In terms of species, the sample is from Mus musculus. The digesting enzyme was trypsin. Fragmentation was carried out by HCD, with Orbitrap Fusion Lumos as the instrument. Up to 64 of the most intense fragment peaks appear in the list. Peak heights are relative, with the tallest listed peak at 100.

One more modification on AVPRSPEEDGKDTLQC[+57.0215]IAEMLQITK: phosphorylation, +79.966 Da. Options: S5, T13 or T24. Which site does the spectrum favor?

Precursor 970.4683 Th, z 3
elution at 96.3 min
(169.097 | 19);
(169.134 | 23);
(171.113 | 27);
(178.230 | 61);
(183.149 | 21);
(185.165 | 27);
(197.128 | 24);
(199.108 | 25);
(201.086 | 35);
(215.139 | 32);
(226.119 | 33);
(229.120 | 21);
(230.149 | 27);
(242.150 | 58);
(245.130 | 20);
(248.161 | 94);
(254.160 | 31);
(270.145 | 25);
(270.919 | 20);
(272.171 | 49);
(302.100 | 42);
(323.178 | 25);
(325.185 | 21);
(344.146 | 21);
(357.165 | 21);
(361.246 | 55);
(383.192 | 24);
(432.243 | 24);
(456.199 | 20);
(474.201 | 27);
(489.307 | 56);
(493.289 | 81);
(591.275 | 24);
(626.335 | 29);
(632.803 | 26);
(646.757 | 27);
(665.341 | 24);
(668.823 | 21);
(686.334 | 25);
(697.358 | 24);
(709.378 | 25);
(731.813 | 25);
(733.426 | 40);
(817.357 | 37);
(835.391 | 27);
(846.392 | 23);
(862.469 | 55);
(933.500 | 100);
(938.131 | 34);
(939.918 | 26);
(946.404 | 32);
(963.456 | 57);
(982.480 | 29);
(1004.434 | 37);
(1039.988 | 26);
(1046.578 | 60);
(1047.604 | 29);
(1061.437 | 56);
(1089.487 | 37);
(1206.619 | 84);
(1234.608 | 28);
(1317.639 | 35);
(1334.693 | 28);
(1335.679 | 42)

ion(s): b7 at 817.357, b8 at 946.404 and b9 at 1061.437 | fits: S5 | does not fit: T13. For y2 at 248.161, y8 at 933.500 and y10 at 1206.619, S5 gives a match and placement on T24 gives none. The answer is S5, corresponding to AVPRS[+79.9663]PEEDGKDTLQC[+57.0215]IAEMLQITK.

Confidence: 99%
Peaks accounted for: 933.500 (y8); 248.161 (y2); 1206.619 (y10); 493.289 (b5-H3PO4); 1046.578 (y9); 242.150 (LQ internal); 963.456 (b9-H3PO4); 489.307 (y4); 1061.437 (b9); 862.469 (y7); 361.246 (y3); 302.100 (EDG internal); 733.426 (y6); 817.357 (b7); 1317.639 (y11-NH3); 201.086 (AE internal); 946.404 (b8); 215.139 (TL internal); 254.160 (PR internal); 982.480 (y17++); 1334.693 (y11); 171.113 (b2); 230.149 (y2-H2O); 474.201 (C[+57.0215]IAE internal); 1039.988 (b19-H3PO4++); 731.813 (b13++); 197.128 (VP internal); 591.275 (b5); 169.134 (VP-CO internal); 245.130 (ML internal)